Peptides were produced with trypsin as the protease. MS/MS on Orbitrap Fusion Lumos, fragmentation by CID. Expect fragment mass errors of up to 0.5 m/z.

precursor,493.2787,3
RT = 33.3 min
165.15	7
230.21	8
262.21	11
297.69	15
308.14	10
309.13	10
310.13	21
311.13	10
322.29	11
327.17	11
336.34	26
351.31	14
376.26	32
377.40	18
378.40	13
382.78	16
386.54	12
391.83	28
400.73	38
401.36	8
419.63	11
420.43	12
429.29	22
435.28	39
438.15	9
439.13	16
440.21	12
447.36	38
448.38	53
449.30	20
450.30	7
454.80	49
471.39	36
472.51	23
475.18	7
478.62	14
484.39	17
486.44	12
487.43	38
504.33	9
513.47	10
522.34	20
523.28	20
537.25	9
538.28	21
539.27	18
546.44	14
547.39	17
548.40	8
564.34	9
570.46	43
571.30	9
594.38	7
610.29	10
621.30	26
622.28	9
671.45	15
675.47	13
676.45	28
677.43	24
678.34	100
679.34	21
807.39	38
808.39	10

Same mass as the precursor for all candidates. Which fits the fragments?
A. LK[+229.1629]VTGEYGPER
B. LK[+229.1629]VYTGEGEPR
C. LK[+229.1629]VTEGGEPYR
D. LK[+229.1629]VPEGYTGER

C.

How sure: 98%
Explained peaks: y3 435.28; y4 564.34; y5 621.30; y6 678.34; y7 807.39; y8++ 454.80; y9++ 504.33; b2 471.39; b3 570.46; b4 671.45; b4++ 336.34; b5++ 400.73; b6++ 429.29; b8++ 522.34; b6-H2O++ 420.43; precursor-H2O+++ 487.43; b3 iso1 571.30; y5 iso1 622.28; y6 iso1 679.34; y7 iso1 808.39